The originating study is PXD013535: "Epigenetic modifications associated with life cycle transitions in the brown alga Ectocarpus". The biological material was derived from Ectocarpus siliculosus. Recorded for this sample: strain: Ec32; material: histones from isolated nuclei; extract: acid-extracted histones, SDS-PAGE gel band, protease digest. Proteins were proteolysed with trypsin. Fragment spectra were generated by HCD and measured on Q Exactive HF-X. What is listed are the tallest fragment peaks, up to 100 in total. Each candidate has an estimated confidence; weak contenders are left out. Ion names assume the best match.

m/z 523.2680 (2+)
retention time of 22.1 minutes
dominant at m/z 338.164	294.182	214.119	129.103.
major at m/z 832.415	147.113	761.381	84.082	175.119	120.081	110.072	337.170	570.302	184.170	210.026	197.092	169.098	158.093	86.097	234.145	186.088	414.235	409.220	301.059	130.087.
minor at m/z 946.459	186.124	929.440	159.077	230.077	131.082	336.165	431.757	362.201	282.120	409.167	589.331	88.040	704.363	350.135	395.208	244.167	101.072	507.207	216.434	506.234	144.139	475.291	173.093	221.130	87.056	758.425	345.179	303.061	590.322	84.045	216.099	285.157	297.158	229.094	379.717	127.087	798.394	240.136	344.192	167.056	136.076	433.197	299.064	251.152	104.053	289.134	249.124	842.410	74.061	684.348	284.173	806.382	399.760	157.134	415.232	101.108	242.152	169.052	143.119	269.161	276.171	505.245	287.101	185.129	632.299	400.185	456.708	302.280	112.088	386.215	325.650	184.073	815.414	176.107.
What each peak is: y1 +K = 147.113, y2 +S = 234.145, y3 +Q = 362.201, y4 +L = 475.291, y5 +N = 589.331, y6 +D = 704.363, y7 +G = 761.381, y8 +A = 832.415, y9 +N = 946.459, b2 +VN = 214.119, b3 +A = 285.157, y1-H2O = 129.103, y1-NH3 = 130.087, y3-H2O = 344.192, y3-NH3 = 345.179, y9-NH3 = 929.440, b2-NH3 = 197.092, a2 = 186.124, int(GDN) = 287.101, int(GDNL) = 400.185, immonium Q-NH3 = 84.045, immonium K-NH3 = 84.082, immonium L/I = 86.097, immonium N = 87.056, immonium D = 88.040, immonium Q = 101.072, immonium K = 101.108
Ranking:
  VNAGDNLQSK: firm, 99%
Chemical formula: C42H72N14O17; Error: +1.4 ppm; Cleavages seen: 9 of 9; Source protein: 60S ribosomal protein L10A (Esi_0005_0219, D8LNU8); Position in protein: 150-159